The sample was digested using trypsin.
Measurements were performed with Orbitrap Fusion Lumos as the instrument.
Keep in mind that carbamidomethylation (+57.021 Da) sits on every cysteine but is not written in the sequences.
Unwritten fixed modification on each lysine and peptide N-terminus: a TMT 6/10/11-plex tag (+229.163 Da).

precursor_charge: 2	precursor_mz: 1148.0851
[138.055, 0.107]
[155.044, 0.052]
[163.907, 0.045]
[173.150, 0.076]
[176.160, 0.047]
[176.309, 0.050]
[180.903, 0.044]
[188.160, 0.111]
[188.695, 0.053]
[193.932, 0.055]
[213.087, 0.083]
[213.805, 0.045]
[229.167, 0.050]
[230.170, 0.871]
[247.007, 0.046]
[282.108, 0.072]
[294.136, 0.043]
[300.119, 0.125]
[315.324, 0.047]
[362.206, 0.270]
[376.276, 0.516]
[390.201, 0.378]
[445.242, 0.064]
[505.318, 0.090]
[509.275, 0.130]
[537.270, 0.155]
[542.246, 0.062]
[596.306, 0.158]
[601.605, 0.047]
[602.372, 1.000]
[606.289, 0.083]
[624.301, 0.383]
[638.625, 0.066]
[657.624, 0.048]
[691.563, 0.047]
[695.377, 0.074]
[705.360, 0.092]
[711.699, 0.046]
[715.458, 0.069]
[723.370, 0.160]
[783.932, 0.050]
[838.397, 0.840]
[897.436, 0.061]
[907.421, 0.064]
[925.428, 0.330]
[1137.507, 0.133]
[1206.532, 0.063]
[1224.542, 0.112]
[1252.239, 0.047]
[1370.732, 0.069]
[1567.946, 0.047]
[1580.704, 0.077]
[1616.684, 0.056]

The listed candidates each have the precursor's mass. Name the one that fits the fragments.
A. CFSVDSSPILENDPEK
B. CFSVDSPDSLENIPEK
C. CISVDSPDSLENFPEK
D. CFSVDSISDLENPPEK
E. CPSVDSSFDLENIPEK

CFSVDSPDSLENIPEK, choice B. Matches (b and y ions) = 10 for A, 14 for B, 4 for C, 10 for D and 7 for E.

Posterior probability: 99%
Peak identities: y3 602.372, tag ion 230.170, b5 838.397, y1 376.276, b3 624.301, b1 390.201, b6 925.428, a1 362.206, b4 723.370, a3 596.306, b2 537.270, b8 1137.507, a2 509.275, int. DSP 300.119, b9 1224.542, b4-H2O 705.360, y2 505.318, int. PD 213.087, b3-H2O 606.289, b12 1580.704, a4 695.377, int. DSP-H2O 282.108, y4 715.458, y10 1370.732, b6-H2O 907.421, b9-H2O 1206.532, int. PDSLE 542.246, a6 897.436